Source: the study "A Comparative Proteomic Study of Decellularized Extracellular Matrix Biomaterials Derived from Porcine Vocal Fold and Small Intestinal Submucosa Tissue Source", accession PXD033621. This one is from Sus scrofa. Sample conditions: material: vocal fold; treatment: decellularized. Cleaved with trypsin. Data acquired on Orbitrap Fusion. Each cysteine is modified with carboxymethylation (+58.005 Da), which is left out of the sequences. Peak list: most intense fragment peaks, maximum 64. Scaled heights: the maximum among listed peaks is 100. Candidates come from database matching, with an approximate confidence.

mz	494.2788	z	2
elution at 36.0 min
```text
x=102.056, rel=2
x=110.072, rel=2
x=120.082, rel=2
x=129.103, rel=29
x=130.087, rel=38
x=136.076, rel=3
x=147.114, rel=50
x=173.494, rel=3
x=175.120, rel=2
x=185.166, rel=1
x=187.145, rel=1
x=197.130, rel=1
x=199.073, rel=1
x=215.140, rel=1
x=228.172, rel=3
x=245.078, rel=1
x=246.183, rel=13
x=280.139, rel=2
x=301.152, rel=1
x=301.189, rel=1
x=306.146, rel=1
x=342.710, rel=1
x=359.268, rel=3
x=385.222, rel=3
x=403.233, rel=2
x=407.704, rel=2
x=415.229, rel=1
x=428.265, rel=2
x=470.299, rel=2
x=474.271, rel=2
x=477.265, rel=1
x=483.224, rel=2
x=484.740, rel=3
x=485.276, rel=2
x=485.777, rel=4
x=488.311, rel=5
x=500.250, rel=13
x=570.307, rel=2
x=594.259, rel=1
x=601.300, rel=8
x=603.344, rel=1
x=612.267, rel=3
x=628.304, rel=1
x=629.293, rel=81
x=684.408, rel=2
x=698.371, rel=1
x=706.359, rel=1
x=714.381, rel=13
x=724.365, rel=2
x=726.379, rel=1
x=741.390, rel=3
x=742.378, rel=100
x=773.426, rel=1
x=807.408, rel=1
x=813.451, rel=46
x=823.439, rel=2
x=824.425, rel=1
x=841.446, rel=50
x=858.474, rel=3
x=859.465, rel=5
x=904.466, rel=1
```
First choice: EKQNEIVK
ID confidence: 0.70
Competing matches: EERDVLVK (confidence 0.25)
Precursor neutral mass: 986.543 Da
Fragment assignments (top candidate): a1 (102.06) | y1-H2O (129.10) | y1-NH3 (130.09) | y1 (147.11) | y2-H2O (228.17) | y2 (246.18) | b5-H2O²⁺ (306.15) | y3 (359.27) | y4-H2O (470.30) | b4-NH3 (483.22) | p-H2O²⁺ (485.28) | y4 (488.31) | b4 (500.25) | a5 (601.30) | b5-NH3 (612.27) | b5 (629.29) | a6 (714.38) | b6-H2O (724.37) | b6 (742.38) | a7 (813.45) | b7-H2O (823.44) | b7-NH3 (824.43) | b7 (841.45)